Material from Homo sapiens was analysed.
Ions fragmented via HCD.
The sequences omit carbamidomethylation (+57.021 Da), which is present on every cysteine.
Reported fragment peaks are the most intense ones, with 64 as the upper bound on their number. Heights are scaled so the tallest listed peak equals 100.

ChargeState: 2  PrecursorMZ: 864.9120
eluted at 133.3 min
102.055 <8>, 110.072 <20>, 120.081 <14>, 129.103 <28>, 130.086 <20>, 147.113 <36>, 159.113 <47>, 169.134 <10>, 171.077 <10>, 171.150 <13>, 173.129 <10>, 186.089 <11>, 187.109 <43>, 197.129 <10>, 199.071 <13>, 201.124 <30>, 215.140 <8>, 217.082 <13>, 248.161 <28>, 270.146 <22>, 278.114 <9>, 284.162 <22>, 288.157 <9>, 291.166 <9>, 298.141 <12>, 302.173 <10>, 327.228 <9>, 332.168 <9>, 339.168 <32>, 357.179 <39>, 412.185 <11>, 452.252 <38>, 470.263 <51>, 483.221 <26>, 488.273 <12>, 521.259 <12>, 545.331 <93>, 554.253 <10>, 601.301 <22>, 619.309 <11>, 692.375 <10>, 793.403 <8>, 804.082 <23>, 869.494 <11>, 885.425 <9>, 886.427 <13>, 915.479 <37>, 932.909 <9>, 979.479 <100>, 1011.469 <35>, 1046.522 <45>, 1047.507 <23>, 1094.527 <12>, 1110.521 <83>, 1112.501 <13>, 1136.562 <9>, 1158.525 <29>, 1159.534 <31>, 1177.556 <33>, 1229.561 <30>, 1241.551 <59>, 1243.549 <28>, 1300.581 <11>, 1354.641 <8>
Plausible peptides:
#1 SVTSLMMGETM[Oxidation]PSITK	99%
Mods: oxidation on M11; Elemental formula: C71H125N17O26S3; Bond coverage: 11 of 15; Organism: Homo sapiens; Observed mass: 1727.809 Da
What each peak is: 979.479 y9; 545.331 y5; 1110.521 y10; 1241.551 y11; 470.263 b5-H2O; 159.113 a2; 1046.522 y10-CH4SO; 187.109 b2; 357.179 b4-H2O; 915.479 y9-CH4SO; 147.113 y1; 1177.556 y11-CH4SO; 201.124 VT internal; 129.103 y1-H2O; 248.161 y2; 601.301 b6-H2O; 284.162 TSL-H2O internal; 270.146 b3-H2O; 130.086 y1-NH3; 488.273 b5; 619.309 b6; 197.129 IT-H2O internal; 173.129 VT-CO internal; 692.375 y6; 302.173 TSL internal; 288.157 b3; 1354.641 y12; 215.140 IT internal; 793.403 y7; 102.055 imm E